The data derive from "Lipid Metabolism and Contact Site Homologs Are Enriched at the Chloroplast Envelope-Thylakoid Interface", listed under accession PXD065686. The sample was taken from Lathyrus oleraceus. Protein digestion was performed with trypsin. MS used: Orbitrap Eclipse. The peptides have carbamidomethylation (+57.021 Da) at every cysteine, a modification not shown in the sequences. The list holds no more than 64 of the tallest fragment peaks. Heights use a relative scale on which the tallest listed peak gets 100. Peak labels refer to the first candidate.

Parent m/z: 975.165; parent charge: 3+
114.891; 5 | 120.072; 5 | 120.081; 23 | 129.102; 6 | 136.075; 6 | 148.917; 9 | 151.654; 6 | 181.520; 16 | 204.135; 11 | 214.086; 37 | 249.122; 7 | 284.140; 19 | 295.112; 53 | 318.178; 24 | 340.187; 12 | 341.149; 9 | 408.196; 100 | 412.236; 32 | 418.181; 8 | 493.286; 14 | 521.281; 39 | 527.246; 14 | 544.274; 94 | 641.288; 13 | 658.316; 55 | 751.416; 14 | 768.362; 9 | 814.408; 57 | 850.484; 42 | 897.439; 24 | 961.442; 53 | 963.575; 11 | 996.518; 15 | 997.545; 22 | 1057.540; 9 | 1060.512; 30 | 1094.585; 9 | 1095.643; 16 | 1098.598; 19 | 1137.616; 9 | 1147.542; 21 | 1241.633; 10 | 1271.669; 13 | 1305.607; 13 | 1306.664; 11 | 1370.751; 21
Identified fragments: 204.135 [y2] | 318.178 [y3] | 544.274 [y5] | 658.316 [y6] | 814.408 [y8] | 961.442 [y9] | 1060.512 [y10] | 1147.542 [y11] | 1305.607 [y13] | 295.112 [b2] | 408.196 [b3] | 521.281 [b4] | 1370.751 [b11] | 129.102 [y1-H2O] | 527.246 [y5-NH3] | 641.288 [y6-NH3] | 897.439 [y9-CH4SO] | 996.518 [y10-CH4SO] | 768.362 [y15-H2O^2] | 493.286 [a4] | 249.122 [internal FT] | 284.140 [internal PW] | 340.187 [internal PEL] | 341.149 [internal NPE] | 412.236 [internal PWK] | 751.416 [internal PWKPEL] | 120.081 [imm. F]
Proposed sequence: FM[+15.9949]LLPWKPELVFTGTSVM[+15.9949]GVNPENGK
Estimated probability: 0.99
Formula: C134H207N31O38S2 | Monoisotopic mass: 2922.4660 Da | Bonds covered: 13 of 25 | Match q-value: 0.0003 | Protein: SOUL heme-binding family protein (KIW84_010657, A0A9D5BA31) | Neutral mass: 2922.473 Da | Order not shown by the fragments: F1-M2, P5-V11, F12-T13, G14-T15, G19-V20, P22-E23, G25-K26